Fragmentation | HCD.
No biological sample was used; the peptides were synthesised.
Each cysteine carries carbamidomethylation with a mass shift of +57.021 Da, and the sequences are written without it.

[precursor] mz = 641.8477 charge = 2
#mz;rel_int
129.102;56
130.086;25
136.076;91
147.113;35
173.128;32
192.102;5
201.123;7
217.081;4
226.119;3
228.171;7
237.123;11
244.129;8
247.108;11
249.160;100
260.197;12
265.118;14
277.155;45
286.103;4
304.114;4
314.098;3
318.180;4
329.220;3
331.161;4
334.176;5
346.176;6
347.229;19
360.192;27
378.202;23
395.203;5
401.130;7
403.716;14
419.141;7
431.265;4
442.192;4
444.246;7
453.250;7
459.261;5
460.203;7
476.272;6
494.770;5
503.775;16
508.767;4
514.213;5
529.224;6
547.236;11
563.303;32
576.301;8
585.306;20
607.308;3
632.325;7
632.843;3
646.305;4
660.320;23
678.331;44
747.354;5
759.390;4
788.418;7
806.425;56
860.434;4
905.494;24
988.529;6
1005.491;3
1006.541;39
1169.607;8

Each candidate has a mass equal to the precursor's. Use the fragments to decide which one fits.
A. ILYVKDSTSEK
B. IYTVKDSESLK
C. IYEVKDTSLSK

Option B, IYTVKDSESLK. Ion matches (b and y): 3 for A, 16 for B and 7 for C.

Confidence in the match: 99%
Fragment matches: 147.113 -> y1+, 260.197 -> y2+, 347.229 -> y3+, 476.272 -> y4+, 563.303 -> y5+, 678.331 -> y6+, 806.425 -> y7+, 403.716 -> y7++, 905.494 -> y8+, 453.250 -> y8++, 1006.541 -> y9+, 503.775 -> y9++, 1169.607 -> y10+, 585.306 -> y10++, 277.155 -> b2+, 378.202 -> b3+, 129.102 -> y1-H2O+, 130.086 -> y1-NH3+, 329.220 -> y3-H2O+, 660.320 -> y6-H2O+, 788.418 -> y7-H2O+, 444.246 -> y8-H2O++, 988.529 -> y9-H2O+, 494.770 -> y9-H2O++, 576.301 -> y10-H2O++, 360.192 -> b3-H2O+, 459.261 -> b4-H2O+, 1005.491 -> b9-H2O+, 249.160 -> a2+, 632.843 -> precursor-H2O++, 173.128 -> int. TV-CO, 201.123 -> int. TV, 217.081 -> int. SE, 228.171 -> int. VK, 237.123 -> int. YT-CO, 244.129 -> int. KD, 247.108 -> int. YT-H2O, 265.118 -> int. YT, 286.103 -> int. SES-H2O, 304.114 -> int. SES, 331.161 -> int. KDS, 419.141 -> int. DSES, 460.203 -> int. KDSE, 136.076 -> Y immonium